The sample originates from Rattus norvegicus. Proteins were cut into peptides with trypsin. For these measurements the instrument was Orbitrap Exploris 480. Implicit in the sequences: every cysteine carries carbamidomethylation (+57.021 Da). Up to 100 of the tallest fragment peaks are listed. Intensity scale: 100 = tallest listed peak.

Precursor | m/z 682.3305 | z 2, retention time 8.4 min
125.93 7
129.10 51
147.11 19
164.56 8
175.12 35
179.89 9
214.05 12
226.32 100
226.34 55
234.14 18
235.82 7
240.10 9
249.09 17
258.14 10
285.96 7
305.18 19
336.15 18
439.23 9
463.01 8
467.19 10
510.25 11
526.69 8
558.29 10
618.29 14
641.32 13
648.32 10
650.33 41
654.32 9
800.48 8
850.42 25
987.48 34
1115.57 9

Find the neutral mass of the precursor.
By the relation M = (m/z − 1.00728) × 2, M is 1362.646 Da.

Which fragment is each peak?
147.11 is y1 +K; 234.14 is y2 +S; 305.18 is y3 +A; 648.32 is y6 +DLD; 850.42 is y8 +TT; 987.48 is y9 +H; 1115.57 is y10 +K; 558.29 is y10(2+); 249.09 is b2 +TM[Oxidation]; 129.10 is y1-H2O; 650.33 is precursor-CH4SO(2+)

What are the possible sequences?
TM[Oxidation]KHTTDLDASK
P(correct): 99%

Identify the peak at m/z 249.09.
m/z 249.09: b2, the first 2 residues (TM), charge 1+.

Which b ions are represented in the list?
b2.

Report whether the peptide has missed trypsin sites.
1, after K3.

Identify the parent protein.
Creatine kinase U-type, mitochondrial (Ckmt1, P25809), residues 138 to 149.